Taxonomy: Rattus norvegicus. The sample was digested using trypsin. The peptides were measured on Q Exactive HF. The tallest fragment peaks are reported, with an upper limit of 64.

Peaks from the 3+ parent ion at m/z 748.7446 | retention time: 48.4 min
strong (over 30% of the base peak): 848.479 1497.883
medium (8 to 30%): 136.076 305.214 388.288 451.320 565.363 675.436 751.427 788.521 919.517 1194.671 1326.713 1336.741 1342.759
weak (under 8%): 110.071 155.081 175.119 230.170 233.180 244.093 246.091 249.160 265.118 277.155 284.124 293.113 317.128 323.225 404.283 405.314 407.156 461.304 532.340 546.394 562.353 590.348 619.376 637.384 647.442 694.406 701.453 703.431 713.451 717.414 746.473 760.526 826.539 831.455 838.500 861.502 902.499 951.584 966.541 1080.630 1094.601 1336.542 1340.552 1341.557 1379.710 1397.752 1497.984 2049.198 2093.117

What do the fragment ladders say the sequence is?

The neutral mass calculated from the precursor m/z 748.7446 and charge 3+ is 2243.212 Da.

The y-ion series, read from the C-terminus, with a start of 19.018 (water plus a proton):
y1 451.320: +432.302 = K(+304.21)
y2 565.363: +114.043 = N
y3 694.406: +129.043 = E
y4 751.427: +57.021 = G
y5 848.479: +97.052 = P
y6 919.517: +71.038 = A
Last y ion to whole peptide (MH+): 1324.70 = a gap (residues unknown)

b ladder (N-terminus first), start = proton (1.007):
b2 546.394: +545.387 = a gap that could be K(+304.21) + L/I
b3 675.436: +129.042 = E
b4 788.521: +113.085 = L/I
b5 951.584: +163.063 = Y
b6 1080.630: +129.046 = E
b7 1194.671: +114.041 = N

Given the precursor mass, the b ion at 1194.671 and the y ion at 919.517 break bonds that are 131.04 apart: M

What the steps support is (545.387 Da)ELYENMAPGENK(tmtpro); they leave the rest open. Each L may be isoleucine.

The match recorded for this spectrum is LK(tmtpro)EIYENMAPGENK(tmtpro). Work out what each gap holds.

- LK(tmtpro): calculated 545.386, observed 545.387
The peptide's calculated mass is 2243.212 Da.

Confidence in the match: 99%
Fragment ions:
y1 451.320
y2 565.363
y3 694.406
y4 751.427
y5 848.479
y6 919.517
b2 546.394
b3 675.436
b4 788.521
b5 951.584
b6 1080.630
b7 1194.671
y5-NH3 831.455
b9-NH3 1379.710
a3 647.442
a4 760.526
int(PG) 155.081
int(EN) 244.093
int(NM) 246.091
int(IY-CO) 249.160
int(YE-CO) 265.118
int(IY) 277.155
int(PGE) 284.124
int(YE) 293.113
int(NMA) 317.128
int(YEN) 407.156
int(K(tmtpro)E) 562.353
int(K(tmtpro)EIY) 838.500
imm. Y 136.076
whole tag 305.214